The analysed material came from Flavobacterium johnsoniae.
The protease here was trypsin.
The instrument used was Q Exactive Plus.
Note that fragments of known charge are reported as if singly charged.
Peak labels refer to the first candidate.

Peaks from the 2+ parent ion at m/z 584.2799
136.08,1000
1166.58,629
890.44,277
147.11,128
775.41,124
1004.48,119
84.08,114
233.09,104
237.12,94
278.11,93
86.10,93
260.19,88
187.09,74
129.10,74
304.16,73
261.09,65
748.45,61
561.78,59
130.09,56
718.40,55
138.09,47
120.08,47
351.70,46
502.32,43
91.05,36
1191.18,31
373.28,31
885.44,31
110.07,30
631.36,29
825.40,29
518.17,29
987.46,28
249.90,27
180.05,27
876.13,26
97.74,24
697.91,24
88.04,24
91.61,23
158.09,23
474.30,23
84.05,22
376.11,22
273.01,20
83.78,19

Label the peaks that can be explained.
* 147.11 = y1 +K
* 260.19 = y2 +I
* 373.28 = y3 +I
* 502.32 = y4 +E
* 631.36 = y5 +E
* 718.40 = y6 +S
* 775.41 = y7 +G
* 890.44 = y8 +D
* 1004.48 = y9 +N
* 278.11 = b2 +YN
* 129.10 = y1-18
* 130.09 = y1-17
* 987.46 = y9-17
* 261.09 = b2-17
* 376.11 = b3-17
* 84.05 = imm E-18
* 84.08 = imm K-17
* 86.10 = imm L/I
* 88.04 = imm D
* 136.08 = imm Y

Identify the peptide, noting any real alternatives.
  YNDGSEEIIK (99%)

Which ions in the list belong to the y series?
y1, y2, y3, y4, y5, y6, y7, y8 and y9.

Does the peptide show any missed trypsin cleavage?
None were missed.

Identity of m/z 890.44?
Identity of m/z 890.44: y8 - the last 8 residues (DGSEEIIK), charge 1+.

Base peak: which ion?
m/z: 136.08 | Ion: imm Y | Description: the immonium ion of tyrosine